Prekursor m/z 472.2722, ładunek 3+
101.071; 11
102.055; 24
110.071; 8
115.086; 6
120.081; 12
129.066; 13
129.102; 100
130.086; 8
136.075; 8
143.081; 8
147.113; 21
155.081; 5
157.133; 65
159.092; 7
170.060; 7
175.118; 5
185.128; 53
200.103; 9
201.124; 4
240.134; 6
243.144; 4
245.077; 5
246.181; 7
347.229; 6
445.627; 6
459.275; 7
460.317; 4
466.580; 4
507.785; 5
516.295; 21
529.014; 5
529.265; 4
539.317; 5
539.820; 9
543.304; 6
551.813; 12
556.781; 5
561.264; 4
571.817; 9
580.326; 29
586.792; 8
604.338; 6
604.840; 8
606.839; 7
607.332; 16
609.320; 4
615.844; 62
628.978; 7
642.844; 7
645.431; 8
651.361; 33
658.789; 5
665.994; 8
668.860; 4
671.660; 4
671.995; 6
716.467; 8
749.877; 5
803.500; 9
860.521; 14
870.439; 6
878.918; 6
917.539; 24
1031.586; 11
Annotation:
147.113  y_1
246.181  y_2
347.229  y_3
460.317  y_4
645.431  y_6
716.467  y_7
803.500  y_8
860.521  y_9
917.539  y_10
459.275  y_10^2+
1031.586  y_11
516.295  y_11^2+
551.813  y_12^2+
580.326  y_13^2+
615.844  y_14^2+
651.361  y_15^2+
185.128  b_2
129.102  y_1-18
130.086  y_1-17
507.785  y_11-17^2+
543.304  y_12-17^2+
571.817  y_13-17^2+
606.839  y_14-18^2+
607.332  y_14-17^2+
642.844  y_15-17^2+
157.133  a_2
101.071  AG-28 internal
115.086  AA-28 internal
129.066  AG internal
143.081  AA internal
200.103  AAG internal
201.124  TV internal
Candidates:
1. LAAGANGGSAGKLTVK	very high, 99%
Modified residues: none | Formula: C60H107N19O20 | Share of listed intensity explained: 74% | Bonds covered: 14 of 15 | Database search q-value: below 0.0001

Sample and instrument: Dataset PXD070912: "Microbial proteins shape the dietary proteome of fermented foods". Conditions of this sample: material: tempeh; extract: SDS lysate, S-Trap tryptic peptides. The digest was prepared with trypsin. For these measurements the instrument was Orbitrap Exploris 480 and fragmentation was done by HCD.